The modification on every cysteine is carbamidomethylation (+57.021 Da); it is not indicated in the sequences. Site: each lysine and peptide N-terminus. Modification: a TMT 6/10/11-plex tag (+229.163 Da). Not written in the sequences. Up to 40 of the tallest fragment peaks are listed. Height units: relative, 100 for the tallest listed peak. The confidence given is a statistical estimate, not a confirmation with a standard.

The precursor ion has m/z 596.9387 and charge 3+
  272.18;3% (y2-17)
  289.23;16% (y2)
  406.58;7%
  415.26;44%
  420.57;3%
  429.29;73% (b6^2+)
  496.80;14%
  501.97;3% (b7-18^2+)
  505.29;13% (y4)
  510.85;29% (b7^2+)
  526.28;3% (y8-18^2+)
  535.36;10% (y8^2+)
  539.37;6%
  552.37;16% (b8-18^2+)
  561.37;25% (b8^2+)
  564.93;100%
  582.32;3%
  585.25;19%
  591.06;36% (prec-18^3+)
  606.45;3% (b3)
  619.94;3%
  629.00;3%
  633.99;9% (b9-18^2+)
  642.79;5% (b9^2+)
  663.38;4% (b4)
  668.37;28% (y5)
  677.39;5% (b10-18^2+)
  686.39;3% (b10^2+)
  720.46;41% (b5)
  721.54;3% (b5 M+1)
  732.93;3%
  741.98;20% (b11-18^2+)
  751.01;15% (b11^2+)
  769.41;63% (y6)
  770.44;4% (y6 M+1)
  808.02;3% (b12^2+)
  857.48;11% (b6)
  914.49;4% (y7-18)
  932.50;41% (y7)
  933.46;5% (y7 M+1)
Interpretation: MMNGGHYTYSENR
Confidence in the match: confident
Mods: only the fixed ones
Formula: C72[13C]4H114N21[15N]O24S2
Mass error: +1.1 ppm
Bond coverage: 10 of 12
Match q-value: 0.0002
Source protein: Parkinson disease protein 7 (PARK7, Q99497)
Taxon: Homo sapiens
Measured neutral mass: 1787.794 Da

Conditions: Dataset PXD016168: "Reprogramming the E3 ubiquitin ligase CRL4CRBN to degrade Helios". Organism(s): Homo sapiens. Conditions of this sample: run type: fraction series; strain: Jurkat; material: cells; health: T-cell acute lymphoblastic leukemia cell line; time: 4 hours; tmt channels: vehicle (DMSO) x3, ALV1 1 µM, ALV2 1 µM; fraction: 20. The proteins underwent trypsin digestion. The measurements used Orbitrap Fusion Lumos as the mass spectrometer and CID for fragmentation. Fragments were measured at unit resolution, so match them within 0.5 m/z.